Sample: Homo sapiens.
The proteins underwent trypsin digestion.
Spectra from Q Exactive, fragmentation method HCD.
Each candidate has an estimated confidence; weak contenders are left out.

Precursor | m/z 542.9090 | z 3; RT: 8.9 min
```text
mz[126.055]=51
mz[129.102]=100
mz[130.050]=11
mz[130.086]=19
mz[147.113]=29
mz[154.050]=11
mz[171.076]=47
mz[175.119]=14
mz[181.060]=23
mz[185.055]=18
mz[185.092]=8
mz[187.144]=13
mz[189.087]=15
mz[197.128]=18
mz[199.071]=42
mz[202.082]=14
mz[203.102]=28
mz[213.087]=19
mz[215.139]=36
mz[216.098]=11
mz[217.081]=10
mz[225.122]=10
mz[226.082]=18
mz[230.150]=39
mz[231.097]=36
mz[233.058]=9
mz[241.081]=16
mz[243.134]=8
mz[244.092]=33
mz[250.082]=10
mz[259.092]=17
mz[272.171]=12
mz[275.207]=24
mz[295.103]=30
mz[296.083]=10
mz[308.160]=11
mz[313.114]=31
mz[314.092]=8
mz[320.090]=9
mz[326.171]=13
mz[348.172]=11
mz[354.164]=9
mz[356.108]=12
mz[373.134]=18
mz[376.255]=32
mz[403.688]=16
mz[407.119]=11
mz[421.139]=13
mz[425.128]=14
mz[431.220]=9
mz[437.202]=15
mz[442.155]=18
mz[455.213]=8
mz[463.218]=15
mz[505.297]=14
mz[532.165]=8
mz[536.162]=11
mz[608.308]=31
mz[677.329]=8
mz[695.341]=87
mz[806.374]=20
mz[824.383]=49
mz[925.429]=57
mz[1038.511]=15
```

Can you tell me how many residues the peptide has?
14 residues.

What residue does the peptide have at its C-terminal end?
Lysine, written K.

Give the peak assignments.
147.113  y1
275.207  y2
376.255  y3
505.297  y4
608.308  y5
695.341  y6
348.172  y6^2
824.383  y7
925.429  y8
463.218  y8^2
1038.511  y9
217.081  b2
129.102  y1-H2O
130.086  y1-NH3
677.329  y6-H2O
806.374  y7-H2O
403.688  y7-H2O^2
199.071  b2-H2O
313.114  b3-H2O
442.155  b4-H2O
189.087  a2
320.090  int(ESC)
373.134  int(NEE)
421.139  int(TESC)

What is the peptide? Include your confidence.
{"ESNEELTESCETKK": "secure, 99%"}

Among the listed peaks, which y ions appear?
y1, y2, y3, y4, y5, y6, y7, y8 and y9.